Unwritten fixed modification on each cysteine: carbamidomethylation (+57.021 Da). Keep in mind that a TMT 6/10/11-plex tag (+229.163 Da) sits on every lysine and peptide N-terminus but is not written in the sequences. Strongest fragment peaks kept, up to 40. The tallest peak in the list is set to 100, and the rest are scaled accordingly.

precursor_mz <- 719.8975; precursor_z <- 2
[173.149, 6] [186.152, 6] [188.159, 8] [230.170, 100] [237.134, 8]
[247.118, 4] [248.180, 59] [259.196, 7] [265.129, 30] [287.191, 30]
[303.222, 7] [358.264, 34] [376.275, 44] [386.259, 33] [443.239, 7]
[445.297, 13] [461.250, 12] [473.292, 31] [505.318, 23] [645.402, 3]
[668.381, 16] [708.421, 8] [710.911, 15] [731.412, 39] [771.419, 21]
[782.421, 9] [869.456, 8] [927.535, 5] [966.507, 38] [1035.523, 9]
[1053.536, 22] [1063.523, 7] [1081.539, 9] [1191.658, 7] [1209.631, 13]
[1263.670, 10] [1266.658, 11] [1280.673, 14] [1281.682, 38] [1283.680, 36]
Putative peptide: GVSPSNYEK
Confidence in the match: 0.99
PTMs: only the fixed ones
Molecular formula: C58[13C]8H105N13[15N]2O20
Mass error: -4.5 ppm
Explained intensity: 55%
Backbone bonds with an ion: 8 of 8
Protein: ADP-ribosylhydrolase ARH1 (ADPRH, P54922)
Taxon: Homo sapiens
Neutral mass: 1437.780 Da
Identified fragments: 230.170 (cleaved tag), 376.275 (y1), 966.507 (y6), 358.264 (a2), 386.259 (b2), 473.292 (b3), 287.191 (b1), 505.318 (y2), 1053.536 (y7), 771.419 (b6), 668.381 (y3), 445.297 (a3), 782.421 (y4), 1035.523 (y7-H2O), 869.456 (y5), 259.196 (a1), 1063.523 (b8)

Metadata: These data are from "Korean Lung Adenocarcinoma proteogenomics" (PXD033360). Organism: Homo sapiens. The sample: material: lung tissue; clinical group: never-smoker lung adenocarcinoma without EGFR or ALK alteration; extract: tryptic peptides, high-pH reversed-phase fraction, global proteome; fraction: 12. Digestion of the proteins employed trypsin. The peptide ions were fragmented by HCD; the mass spectrometer was Q Exactive.